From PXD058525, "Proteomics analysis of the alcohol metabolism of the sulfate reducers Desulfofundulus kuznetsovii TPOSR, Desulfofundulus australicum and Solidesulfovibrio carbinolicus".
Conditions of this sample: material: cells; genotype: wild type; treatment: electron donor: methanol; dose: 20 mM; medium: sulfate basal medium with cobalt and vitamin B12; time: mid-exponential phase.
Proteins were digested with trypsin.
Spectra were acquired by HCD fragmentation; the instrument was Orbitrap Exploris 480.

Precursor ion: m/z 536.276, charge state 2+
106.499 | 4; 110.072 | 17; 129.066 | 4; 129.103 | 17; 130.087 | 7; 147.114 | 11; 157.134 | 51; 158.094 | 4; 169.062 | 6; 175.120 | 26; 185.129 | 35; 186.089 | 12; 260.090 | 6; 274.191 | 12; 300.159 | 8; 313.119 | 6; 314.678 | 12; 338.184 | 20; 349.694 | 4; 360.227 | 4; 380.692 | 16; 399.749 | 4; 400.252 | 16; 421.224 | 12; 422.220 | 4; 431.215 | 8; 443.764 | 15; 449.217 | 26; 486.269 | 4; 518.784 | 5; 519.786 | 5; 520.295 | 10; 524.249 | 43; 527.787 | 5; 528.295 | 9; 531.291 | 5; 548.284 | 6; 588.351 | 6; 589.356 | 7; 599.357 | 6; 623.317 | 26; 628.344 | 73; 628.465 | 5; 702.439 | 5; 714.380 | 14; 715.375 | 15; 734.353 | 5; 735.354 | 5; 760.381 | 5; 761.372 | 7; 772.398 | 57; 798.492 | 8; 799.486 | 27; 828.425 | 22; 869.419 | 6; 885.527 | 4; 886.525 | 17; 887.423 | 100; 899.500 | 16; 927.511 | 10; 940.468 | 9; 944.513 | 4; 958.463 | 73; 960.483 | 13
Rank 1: IADGSPQEVR
ID confidence: 0.99
Chemical formula: C44H74N14O17
Monoisotopic mass: 1070.5356 Da
Backbone bonds with an ion: 8 of 9
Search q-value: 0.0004
Neutral mass: 1070.537 Da
Stretches of unproven order: Q7-E8
Matched peaks:
m/z 175.120: y1+ +R
m/z 274.191: y2+ +V
m/z 531.291: y4+ +QE
m/z 628.344: y5+ +P
m/z 314.678: y5++
m/z 715.375: y6+ +S
m/z 772.398: y7+ +G
m/z 887.423: y8+ +D
m/z 958.463: y9+ +A
m/z 185.129: b2+ +IA
m/z 300.159: b3+ +D
m/z 158.094: y1-NH3+
m/z 869.419: y8-H2O+
m/z 157.134: a2+
m/z 260.090: internal-DGS